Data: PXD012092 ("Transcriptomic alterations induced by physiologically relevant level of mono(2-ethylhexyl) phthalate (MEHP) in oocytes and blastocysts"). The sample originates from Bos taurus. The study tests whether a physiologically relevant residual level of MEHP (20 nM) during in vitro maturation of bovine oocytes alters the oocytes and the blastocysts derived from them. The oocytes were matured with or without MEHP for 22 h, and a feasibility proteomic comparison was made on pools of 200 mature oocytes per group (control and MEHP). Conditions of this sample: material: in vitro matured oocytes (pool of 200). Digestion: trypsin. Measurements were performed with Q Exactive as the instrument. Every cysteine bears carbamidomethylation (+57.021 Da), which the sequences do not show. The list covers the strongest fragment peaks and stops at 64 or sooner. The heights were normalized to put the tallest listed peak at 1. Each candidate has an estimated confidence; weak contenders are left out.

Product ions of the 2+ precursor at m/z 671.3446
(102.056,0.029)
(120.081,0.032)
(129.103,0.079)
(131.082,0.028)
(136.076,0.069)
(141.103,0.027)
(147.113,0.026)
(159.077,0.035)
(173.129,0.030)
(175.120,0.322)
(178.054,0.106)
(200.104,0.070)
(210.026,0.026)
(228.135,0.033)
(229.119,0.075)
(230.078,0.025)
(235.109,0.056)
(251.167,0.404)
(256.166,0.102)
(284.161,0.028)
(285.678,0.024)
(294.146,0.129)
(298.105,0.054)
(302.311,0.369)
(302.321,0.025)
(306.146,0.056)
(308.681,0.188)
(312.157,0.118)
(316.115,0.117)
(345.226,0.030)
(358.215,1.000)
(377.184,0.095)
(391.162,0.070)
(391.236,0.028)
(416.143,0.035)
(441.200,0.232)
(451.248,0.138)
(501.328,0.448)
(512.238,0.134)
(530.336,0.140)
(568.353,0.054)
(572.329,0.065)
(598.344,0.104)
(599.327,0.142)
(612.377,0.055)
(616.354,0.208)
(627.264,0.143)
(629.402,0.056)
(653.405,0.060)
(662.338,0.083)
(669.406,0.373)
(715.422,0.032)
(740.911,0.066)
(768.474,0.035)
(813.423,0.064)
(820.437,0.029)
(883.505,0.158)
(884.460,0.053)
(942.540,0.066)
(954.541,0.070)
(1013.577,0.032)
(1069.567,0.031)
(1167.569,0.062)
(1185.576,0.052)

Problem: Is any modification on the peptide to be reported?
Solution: Modifications to report: none.

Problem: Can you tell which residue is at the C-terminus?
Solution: Arginine, symbol R.

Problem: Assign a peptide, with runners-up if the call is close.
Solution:
1. SANDADVPQGVIR | 0.99

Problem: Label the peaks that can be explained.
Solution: {"a2": 131.082, "b2": 159.077, "y1": 175.120, "parent-H2O^2": 662.338, "y6": 669.406, "y7": 768.474, "y8": 883.505, "y9": 954.541, "y10": 1069.567, "b12": 1167.569}

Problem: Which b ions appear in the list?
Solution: b2 and b12.

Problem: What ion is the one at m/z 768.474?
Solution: That's y7 at m/z 768.474, in other words the last 7 residues (VPQGVIR), charge 1+.